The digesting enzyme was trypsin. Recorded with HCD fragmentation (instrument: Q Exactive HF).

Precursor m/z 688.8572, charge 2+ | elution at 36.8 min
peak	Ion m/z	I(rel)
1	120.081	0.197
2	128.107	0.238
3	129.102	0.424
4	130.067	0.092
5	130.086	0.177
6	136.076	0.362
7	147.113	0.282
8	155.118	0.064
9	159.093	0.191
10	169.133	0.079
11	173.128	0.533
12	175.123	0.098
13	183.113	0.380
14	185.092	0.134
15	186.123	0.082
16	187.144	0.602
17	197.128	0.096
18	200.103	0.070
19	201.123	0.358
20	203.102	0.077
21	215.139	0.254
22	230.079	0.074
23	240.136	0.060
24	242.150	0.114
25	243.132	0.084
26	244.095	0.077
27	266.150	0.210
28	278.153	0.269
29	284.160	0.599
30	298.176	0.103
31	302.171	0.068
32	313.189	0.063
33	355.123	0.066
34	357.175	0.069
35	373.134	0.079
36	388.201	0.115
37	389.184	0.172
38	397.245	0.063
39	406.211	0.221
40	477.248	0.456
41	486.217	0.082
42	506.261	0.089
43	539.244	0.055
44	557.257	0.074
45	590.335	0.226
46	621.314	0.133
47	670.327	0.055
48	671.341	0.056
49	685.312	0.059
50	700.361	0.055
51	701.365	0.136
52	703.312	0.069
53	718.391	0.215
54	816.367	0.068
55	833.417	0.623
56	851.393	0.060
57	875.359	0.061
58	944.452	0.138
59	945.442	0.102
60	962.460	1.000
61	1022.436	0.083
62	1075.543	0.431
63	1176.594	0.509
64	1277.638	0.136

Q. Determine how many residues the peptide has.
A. Residues: 12.

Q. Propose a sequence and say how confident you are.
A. VTTLEDQLAQMK - confident

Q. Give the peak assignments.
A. 129.102 is y1-H2O | 130.086 is y1-NH3 | 147.113 is y1 | 173.128 is a2 | 183.113 is b2-H2O | 185.092 is int. TT-H2O | 187.144 is int. TL-CO | 197.128 is int. TL-H2O | 200.103 is int. AQ | 201.123 is b2 | 203.102 is int. TT | 215.139 is int. TL | 242.150 is int. QL | 243.132 is int. LE | 244.095 is int. DQ | 278.153 is y2 | 284.160 is b3-H2O | 302.171 is b3 | 313.189 is int. QLA | 355.123 is int. EDQ-H2O | 357.175 is int. DQL | 373.134 is int. EDQ | 388.201 is y3-H2O | 389.184 is y3-NH3 | 397.245 is b4-H2O | 406.211 is y3 | 477.248 is y4 | 486.217 is int. LEDQ | 590.335 is y5 | 701.365 is y6-NH3 | 718.391 is y6 | 833.417 is y7 | 944.452 is y8-H2O | 945.442 is y8-NH3 | 962.460 is y8 | 1075.543 is y9 | 1176.594 is y10 | 1277.638 is y11

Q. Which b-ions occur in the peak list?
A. b2 and b3.